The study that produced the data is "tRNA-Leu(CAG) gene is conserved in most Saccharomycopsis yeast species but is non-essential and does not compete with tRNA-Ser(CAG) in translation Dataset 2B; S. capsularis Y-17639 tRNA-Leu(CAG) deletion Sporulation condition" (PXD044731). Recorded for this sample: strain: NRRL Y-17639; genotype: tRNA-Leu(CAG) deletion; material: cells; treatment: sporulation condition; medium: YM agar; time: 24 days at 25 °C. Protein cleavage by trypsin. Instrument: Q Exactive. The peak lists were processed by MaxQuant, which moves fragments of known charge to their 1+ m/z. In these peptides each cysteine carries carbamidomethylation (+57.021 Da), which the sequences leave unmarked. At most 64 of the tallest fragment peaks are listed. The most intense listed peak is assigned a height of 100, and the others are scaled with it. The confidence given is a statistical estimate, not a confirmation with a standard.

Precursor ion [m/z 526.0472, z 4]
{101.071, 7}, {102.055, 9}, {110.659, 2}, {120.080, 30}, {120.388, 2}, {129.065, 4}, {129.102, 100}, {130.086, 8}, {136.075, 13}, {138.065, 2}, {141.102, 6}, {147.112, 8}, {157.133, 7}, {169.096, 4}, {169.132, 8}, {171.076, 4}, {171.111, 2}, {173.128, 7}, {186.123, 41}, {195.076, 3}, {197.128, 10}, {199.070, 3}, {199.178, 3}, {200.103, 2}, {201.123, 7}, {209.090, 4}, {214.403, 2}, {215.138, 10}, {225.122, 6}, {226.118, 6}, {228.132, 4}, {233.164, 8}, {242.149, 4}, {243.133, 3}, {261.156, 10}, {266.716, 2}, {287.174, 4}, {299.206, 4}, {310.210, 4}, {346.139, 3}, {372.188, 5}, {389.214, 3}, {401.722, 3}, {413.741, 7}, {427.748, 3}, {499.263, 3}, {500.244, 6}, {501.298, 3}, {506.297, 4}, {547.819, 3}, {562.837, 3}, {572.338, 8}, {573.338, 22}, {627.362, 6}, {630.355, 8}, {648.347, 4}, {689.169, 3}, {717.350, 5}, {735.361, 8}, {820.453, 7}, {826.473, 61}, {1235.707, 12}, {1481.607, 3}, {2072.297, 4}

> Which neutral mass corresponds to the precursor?
Multiplying (m/z − 1.00728) by 4 gives a neutral mass of 2100.160 Da.

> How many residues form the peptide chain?
It contains 18 residues.

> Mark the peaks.
147.11 → y1 +K
261.16 → y2 +N
389.21 → y3 +Q
630.36 → y5 +LQ
826.47 → y7 +PV
413.74 → y7++
506.30 → y9++ +GK
562.84 → y10++ +L
627.36 → y11++ +E
228.13 → b2 +LN
735.36 → b6
129.10 → y1-H2O
130.09 → y1-NH3
372.19 → y3-NH3
499.26 → y4-H2O
500.24 → y4-NH3
1235.71 → y11-H2O
717.35 → b6-H2O
299.21 → int(LGK)
310.21 → int(PVL)
101.07 → immonium Q
102.06 → immonium E
136.08 → immonium Y

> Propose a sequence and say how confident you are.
{"LNKYESIELGKPVLQQNK": "99%"}

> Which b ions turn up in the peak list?
b2 and b6.

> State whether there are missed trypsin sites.
1: after K3.